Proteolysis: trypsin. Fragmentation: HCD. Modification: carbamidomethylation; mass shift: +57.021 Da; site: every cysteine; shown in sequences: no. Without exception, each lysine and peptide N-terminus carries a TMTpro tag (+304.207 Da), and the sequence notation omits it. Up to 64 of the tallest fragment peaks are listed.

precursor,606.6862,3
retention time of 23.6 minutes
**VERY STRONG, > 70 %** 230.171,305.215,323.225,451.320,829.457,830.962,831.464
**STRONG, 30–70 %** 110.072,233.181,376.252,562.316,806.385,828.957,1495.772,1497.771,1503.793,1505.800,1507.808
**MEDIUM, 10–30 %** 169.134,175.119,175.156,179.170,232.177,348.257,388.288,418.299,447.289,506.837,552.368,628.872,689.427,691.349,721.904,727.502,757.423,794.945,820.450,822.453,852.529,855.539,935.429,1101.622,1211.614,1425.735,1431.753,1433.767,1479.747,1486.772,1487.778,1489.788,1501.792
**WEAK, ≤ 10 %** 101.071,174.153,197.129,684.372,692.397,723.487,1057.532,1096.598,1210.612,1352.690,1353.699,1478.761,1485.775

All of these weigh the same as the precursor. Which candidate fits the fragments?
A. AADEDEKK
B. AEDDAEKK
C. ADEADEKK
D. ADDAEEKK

A
Count the b and y ions that match: 10 for A, 7 for B, 8 for C and 7 for D.

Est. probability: 99%
Fragment ions:
451.320 y1
506.837 y3 2+
628.872 y5 2+
721.904 y7 2+
376.252 b1
447.289 b2
562.316 b3
806.385 b5
935.429 b6
684.372 b7 2+
348.257 a1
305.215 whole tag